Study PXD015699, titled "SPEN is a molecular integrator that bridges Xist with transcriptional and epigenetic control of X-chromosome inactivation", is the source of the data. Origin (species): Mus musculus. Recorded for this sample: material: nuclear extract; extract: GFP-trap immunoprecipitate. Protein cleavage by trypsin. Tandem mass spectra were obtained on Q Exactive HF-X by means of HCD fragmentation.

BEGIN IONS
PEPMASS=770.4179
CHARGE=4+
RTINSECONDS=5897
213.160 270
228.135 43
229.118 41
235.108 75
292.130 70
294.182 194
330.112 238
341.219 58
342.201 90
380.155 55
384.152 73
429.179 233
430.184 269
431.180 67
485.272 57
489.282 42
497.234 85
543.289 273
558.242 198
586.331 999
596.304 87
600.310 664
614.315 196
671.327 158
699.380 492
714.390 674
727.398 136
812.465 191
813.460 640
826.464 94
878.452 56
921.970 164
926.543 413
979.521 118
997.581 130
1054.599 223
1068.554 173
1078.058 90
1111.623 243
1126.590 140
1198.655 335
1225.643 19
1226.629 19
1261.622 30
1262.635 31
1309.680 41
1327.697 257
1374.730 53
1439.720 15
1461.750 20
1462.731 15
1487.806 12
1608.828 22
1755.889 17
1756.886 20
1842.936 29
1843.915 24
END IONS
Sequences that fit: {"SFGIEDKDKQIISFFSPLTILVGPNGAGK": "90%"}
Mods: none | Elemental formula: C142H224N34O42 | Monoisotopic mass: 3077.6437 Da | Intensity explained: 25% | Bonds covered: 11 of 28 | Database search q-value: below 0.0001 | Protein's organism: Mus musculus | Residues whose order the peaks leave open: S1-F2, I4-I12, P17-I20, P24-K29
Labelled peaks: y6 (543.29) | y7 +G (600.31) | y8 +V (699.38) | y9 +L (812.47) | b2 +SF (235.11) | b3 +G (292.13) | b12 (1374.73) | b13 +S (1461.75) | b14 +F (1608.83) | b15 +F (1755.89) | b15++ (878.45) | b16 +S (1842.94) | b16++ (921.97) | y28-NH3++ (1487.81) | b19-H2O++ (1068.55) | DKQI internal (485.27) | b15 M+1 (1756.89)